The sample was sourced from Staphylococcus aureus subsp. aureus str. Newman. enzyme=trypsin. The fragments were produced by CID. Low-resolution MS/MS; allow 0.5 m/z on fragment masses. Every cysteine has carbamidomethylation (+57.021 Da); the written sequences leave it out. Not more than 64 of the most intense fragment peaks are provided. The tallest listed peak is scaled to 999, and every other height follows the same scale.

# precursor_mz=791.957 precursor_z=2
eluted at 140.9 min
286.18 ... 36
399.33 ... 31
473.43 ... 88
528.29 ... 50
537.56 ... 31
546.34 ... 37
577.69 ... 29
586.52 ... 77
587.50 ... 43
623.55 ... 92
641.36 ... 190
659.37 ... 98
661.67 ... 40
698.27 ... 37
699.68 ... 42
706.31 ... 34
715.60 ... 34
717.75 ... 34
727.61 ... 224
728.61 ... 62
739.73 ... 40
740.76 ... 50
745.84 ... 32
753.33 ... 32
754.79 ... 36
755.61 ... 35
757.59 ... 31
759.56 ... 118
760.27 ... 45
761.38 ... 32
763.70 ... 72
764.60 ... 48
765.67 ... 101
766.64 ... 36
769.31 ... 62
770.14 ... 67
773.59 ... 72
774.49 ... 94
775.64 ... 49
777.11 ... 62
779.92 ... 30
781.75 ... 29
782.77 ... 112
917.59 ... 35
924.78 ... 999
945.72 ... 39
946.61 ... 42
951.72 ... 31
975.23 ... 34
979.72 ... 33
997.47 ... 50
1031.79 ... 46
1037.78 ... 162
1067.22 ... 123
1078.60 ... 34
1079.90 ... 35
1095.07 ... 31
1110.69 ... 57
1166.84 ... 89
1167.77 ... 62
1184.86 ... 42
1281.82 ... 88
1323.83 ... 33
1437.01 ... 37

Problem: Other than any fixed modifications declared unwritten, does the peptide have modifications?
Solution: No, none to report.

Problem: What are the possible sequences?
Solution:
  TSIDELPQLLNVLK (99%)

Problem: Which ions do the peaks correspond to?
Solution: 399.33 = b4-H2O, 473.43 = y4, 528.29 = b5-H2O, 546.34 = b5, 586.52 = y5, 641.36 = b6-H2O, 659.37 = b6, 699.68 = y6, 782.77 = precursor-H2O 2+, 924.78 = y8, 979.72 = b9-H2O, 1037.78 = y9, 1110.69 = b10, 1166.84 = y10, 1167.77 = y10 13C, 1281.82 = y11, 1323.83 = b12, 1437.01 = b13

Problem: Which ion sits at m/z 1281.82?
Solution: mz=1281.82; ion=y11; description=the last 11 residues (DELPQLLNVLK), charge 1+

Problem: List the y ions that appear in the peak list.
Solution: y4, y5, y6, y8, y9, y10 and y11.

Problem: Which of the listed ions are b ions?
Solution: b5, b6, b10, b12 and b13.

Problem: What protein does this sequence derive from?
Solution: Capsular polysaccharide biosynthesis protein CapM (capM, A0A0H3K671), residues 86 to 99.